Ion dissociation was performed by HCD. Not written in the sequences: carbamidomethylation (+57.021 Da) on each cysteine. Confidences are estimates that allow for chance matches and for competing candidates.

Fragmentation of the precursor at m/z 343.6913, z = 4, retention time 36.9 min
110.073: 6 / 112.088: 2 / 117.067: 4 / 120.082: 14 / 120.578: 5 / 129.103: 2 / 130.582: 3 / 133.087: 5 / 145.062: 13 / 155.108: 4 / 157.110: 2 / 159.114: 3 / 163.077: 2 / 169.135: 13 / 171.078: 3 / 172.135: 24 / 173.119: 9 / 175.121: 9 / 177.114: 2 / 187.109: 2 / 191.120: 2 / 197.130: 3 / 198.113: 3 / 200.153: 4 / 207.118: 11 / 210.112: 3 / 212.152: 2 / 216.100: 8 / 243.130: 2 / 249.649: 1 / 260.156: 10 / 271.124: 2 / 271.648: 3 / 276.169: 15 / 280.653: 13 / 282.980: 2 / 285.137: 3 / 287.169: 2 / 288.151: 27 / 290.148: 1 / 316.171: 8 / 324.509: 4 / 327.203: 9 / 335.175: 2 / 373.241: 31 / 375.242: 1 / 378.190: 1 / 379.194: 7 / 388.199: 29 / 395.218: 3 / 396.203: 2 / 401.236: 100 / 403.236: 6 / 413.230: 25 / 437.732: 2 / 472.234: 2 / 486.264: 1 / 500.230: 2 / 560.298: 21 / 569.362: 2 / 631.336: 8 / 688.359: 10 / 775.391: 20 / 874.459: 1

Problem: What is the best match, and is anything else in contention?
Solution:
1. RMLPVSGAFHTR (0.99)

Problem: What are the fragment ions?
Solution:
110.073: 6 [H immonium] / 112.088: 2 [R-NH3 immonium] / 117.067: 4 [SG-CO internal] / 120.082: 14 [F immonium] / 120.578: 5 [n/a] / 129.103: 2 [n/a] / 130.582: 3 [n/a] / 133.087: 5 [n/a] / 145.062: 13 [SG internal] / 155.108: 4 [n/a] / 157.110: 2 [y1-H2O] / 159.114: 3 [VS-CO internal] / 163.077: 2 [n/a] / 169.135: 13 [PV-CO internal] / 171.078: 3 [n/a] / 172.135: 24 [n/a] / 173.119: 9 [n/a] / 175.121: 9 [y1] / 177.114: 2 [n/a] / 187.109: 2 [VS internal] / 191.120: 2 [n/a] / 197.130: 3 [PV internal] / 198.113: 3 [y3-H2O^2+] / 200.153: 4 [n/a] / 207.118: 11 [y3^2+] / 210.112: 3 [n/a] / 212.152: 2 [n/a] / 216.100: 8 [SGA internal] / 243.130: 2 [n/a] / 249.649: 1 [b4^2+] / 260.156: 10 [a2] / 271.124: 2 [b2-NH3] / 271.648: 3 [y4-H2O^2+] / 276.169: 15 [y2] / 280.653: 13 [y4^2+] / 282.980: 2 [n/a] / 285.137: 3 [FH internal] / 287.169: 2 [n/a] / 288.151: 27 [b2] / 290.148: 1 [n/a] / 316.171: 8 [y5^2+] / 324.509: 4 [y9^3+] / 327.203: 9 [n/a] / 335.175: 2 [n/a] / 373.241: 31 [a3] / 375.242: 1 [n/a] / 378.190: 1 [n/a] / 379.194: 7 [y7-H2O^2+] / 388.199: 29 [y7^2+] / 395.218: 3 [y3-H2O] / 396.203: 2 [y3-NH3] / 401.236: 100 [b3] / 403.236: 6 [n/a] / 413.230: 25 [y3] / 437.732: 2 [y8^2+] / 472.234: 2 [n/a] / 486.264: 1 [y9^2+] / 500.230: 2 [n/a] / 560.298: 21 [y4] / 569.362: 2 [n/a] / 631.336: 8 [y5] / 688.359: 10 [y6] / 775.391: 20 [y7] / 874.459: 1 [y8]

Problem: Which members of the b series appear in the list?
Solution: b2, b3 and b4.

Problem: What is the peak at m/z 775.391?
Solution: The ion y7 gives the peak at m/z 775.391; it corresponds to the last 7 residues (SGAFHTR), charge 1+.

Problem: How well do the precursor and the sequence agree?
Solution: The theoretical m/z is 343.6883, which gives an error of +8.7 ppm.